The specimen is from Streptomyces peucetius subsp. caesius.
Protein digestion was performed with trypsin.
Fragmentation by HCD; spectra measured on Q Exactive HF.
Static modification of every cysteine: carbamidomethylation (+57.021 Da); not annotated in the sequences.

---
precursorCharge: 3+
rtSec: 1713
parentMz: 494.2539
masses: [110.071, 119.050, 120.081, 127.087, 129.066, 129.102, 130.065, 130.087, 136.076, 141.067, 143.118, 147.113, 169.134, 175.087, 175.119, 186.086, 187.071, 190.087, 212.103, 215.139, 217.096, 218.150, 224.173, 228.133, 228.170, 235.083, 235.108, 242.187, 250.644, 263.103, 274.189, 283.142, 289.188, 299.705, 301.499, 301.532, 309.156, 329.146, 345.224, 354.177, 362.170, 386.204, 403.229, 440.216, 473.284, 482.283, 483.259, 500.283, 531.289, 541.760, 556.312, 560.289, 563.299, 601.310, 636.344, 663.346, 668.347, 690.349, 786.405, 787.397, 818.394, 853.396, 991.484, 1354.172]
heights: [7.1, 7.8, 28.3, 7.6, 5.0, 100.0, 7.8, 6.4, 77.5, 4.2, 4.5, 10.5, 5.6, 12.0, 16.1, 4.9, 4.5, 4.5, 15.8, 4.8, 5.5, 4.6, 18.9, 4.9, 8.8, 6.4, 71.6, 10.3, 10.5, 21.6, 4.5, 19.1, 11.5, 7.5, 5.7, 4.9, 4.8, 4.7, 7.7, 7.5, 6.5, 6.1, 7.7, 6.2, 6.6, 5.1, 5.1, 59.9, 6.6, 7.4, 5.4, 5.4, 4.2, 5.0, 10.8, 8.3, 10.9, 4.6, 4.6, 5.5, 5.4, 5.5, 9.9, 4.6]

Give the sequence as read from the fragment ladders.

The precursor appears at m/z 494.2539 with charge 3+; its neutral mass is 1479.740 Da.

y ions in order from the C-terminus, measured from water plus a proton (19.018):
y1 147.113: +128.095 = K
y2 218.150: +71.037 = A
y3 289.188: +71.038 = A
y4 403.229: +114.041 = N
y5 500.283: +97.054 = P
y6 663.346: +163.063 = Y
y ion 991.484: +328.138 = a gap, left open
Step from the final y ion to the whole peptide (MH+): 489.26 = a gap, left open

b-ion ladder, read starting at the N-terminus, from a single proton (1.007):
b2 263.103: +262.096 = a gap consistent with D + F, or M + M
b3 362.170: +99.067 = V
b ion 690.349: +328.179 = a gap, left open
b ion 818.394: +128.045 = Q

b 362.170 plus y 991.484 differs from the neutral mass plus two protons by 128.10 = K
b 690.349 plus y 991.484 differs from the neutral mass plus two protons by 200.08 = a gap consistent with A + E

Sequence with mass gaps: [262.096 Da]VK[200.08 Da]QYPNAAK.

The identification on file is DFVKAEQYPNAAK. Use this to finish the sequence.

Gap 262.096 -> DF (262.095)
Gap 200.08 -> AE (200.080)
Total: 1479.736 Da calculated, 1479.740 Da from the precursor.

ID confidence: 99%
Ions assigned: y1 147.113, y2 218.150, y3 289.188, y4 403.229, y5 500.283, y5^2 250.644, y6 663.346, y9 991.484, y10^2 560.289, b2 263.103, b3 362.170, b6 690.349, b7 818.394, y1-18 129.102, y1-17 130.087, y4-17 386.204, y5-17 483.259, y11-17^2 601.310, a2 235.108, int(NA) 186.086, int(PN) 212.103, int(VK) 228.170, int(PNA) 283.142, int(AEQ) 329.146, int(PNAA) 354.177, immonium F 120.081, immonium Y 136.076